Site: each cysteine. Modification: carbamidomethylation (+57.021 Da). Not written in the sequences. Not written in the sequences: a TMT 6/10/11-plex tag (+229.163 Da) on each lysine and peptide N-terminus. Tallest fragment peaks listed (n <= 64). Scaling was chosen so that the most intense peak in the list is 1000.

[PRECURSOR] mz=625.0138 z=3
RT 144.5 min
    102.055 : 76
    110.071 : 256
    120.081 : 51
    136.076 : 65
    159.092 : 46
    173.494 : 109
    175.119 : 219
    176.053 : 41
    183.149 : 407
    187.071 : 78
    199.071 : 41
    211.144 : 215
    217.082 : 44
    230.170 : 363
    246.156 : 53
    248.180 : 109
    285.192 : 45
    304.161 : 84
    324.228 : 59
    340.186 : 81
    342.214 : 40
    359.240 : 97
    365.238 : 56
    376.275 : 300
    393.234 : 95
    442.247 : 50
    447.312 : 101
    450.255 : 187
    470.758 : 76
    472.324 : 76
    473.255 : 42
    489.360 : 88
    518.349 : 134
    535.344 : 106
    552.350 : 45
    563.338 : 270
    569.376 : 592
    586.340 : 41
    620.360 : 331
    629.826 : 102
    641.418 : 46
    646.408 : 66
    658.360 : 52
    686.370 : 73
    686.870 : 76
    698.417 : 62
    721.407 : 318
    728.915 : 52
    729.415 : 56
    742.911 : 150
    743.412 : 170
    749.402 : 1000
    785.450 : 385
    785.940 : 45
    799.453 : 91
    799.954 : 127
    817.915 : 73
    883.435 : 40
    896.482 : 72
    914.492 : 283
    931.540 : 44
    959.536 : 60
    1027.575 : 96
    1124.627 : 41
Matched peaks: [(175.119, "y1"), (246.156, "y2"), (359.240, "y3"), (472.324, "y4"), (569.376, "y5"), (285.192, "y5++"), (698.417, "y6"), (785.450, "y7"), (914.492, "y8"), (1027.575, "y9"), (1124.627, "y10"), (393.234, "b1"), (450.255, "b2"), (563.338, "b3"), (620.360, "b4"), (749.402, "b5"), (959.536, "b7"), (342.214, "y3-NH3"), (552.350, "y5-NH3"), (896.482, "y8-H2O"), (365.238, "a1"), (535.344, "a3"), (721.407, "a5"), (931.540, "a7"), (183.149, "internal PL-CO"), (187.071, "internal GE"), (199.071, "internal ES-H2O"), (211.144, "internal PL"), (217.082, "internal ES"), (324.228, "internal PII"), (340.186, "internal EPL"), (102.055, "imm. E"), (136.076, "imm. Y"), (230.170, "tag ion")]
Call: YGIGEPLESEPIIAR (confidence 99%)
Mods: only the fixed ones
Calculated mass: 1872.0196 Da
Backbone bonds with an ion: 14 of 14
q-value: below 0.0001
Precursor neutral mass: 1872.020 Da

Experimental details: Organism: Sus scrofa domesticus. Sample details: strain: Large White; material: myocardial tissue. Peptides were produced with trypsin as the protease. The instrument was Orbitrap Fusion, and the fragmentation method was HCD.